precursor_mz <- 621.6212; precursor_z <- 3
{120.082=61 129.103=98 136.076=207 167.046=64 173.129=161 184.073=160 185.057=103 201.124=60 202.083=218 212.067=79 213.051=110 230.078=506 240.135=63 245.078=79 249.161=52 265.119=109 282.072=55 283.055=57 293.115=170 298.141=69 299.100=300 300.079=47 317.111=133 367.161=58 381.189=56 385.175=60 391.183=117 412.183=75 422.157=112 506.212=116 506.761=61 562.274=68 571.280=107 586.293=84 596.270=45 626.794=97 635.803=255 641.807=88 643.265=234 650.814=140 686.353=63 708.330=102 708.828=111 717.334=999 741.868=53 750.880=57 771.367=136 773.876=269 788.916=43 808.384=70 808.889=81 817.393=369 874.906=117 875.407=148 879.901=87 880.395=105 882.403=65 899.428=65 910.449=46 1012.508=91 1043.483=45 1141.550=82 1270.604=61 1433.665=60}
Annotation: [(391.183, "y3"), (506.212, "y4"), (643.265, "y5"), (771.367, "y6"), (899.428, "y7"), (1012.508, "y8"), (506.761, "y8++"), (1141.550, "y9"), (571.280, "y9++"), (1270.604, "y10"), (635.803, "y10++"), (1433.665, "y11"), (717.334, "y11++"), (773.876, "y12++"), (817.393, "y13++"), (874.906, "y14++"), (230.078, "b2"), (317.111, "b3"), (245.078, "y2-H2O"), (882.403, "y7-NH3"), (562.274, "y9-H2O++"), (626.794, "y10-H2O++"), (708.330, "y11-H2O++"), (808.384, "y13-H2O++"), (212.067, "b2-H2O"), (213.051, "b2-NH3"), (299.100, "b3-H2O"), (412.183, "b4-H2O"), (202.083, "a2"), (173.129, "int SI-CO"), (201.124, "int SI"), (265.119, "int YE-CO"), (293.115, "int YE"), (381.189, "int KHD"), (422.157, "int YEE"), (136.076, "imm(Y)"), (708.828, "y11-H2O++ isotope"), (808.889, "y13-H2O++ isotope"), (875.407, "y14++ isotope")]
Possible identities: {"NDSIYEELQKHDKED": "confident"}
Modifications: none
Calculated monoisotopic mass: 1861.8330 Da
Precursor error: +4.7 ppm
Explained intensity: 78%
Bond coverage: 12 of 14
From protein: Bis(5'-adenosyl)-triphosphatase (FHIT, P49789)
Location: 110-124

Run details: The sample is from Homo sapiens. Fragmentation was done with HCD.